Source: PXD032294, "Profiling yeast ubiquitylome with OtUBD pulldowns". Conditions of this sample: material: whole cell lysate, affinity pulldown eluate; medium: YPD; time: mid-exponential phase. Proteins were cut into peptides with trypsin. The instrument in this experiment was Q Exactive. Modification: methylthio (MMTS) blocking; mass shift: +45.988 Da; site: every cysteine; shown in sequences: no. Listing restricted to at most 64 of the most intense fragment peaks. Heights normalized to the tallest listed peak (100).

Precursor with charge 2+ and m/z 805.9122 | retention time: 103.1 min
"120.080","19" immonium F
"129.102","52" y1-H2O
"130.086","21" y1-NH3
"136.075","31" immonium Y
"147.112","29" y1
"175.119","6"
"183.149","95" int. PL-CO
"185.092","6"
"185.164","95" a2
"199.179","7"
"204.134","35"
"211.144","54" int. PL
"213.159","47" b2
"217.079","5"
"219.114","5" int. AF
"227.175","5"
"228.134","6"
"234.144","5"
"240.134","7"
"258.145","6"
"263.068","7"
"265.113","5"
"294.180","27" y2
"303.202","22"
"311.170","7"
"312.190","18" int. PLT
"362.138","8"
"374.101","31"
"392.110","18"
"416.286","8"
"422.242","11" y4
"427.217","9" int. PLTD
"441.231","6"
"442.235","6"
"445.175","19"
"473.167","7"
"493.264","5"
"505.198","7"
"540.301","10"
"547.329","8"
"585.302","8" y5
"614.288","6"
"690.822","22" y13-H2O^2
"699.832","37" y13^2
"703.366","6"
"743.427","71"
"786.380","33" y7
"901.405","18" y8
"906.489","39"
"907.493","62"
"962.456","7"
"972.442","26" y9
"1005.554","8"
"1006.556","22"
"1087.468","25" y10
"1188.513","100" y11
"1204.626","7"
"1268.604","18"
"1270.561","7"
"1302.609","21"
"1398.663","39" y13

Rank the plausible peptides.
IVPLTDADSNYGAFK (confidence 0.90)

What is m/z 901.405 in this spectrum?
m/z 901.405 is y8: the last 8 residues (DSNYGAFK), charge 1+.

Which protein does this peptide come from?
6-phosphogluconolactonase 3 (SOL3, P38858), residues 76 to 90.

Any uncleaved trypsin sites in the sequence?
Zero.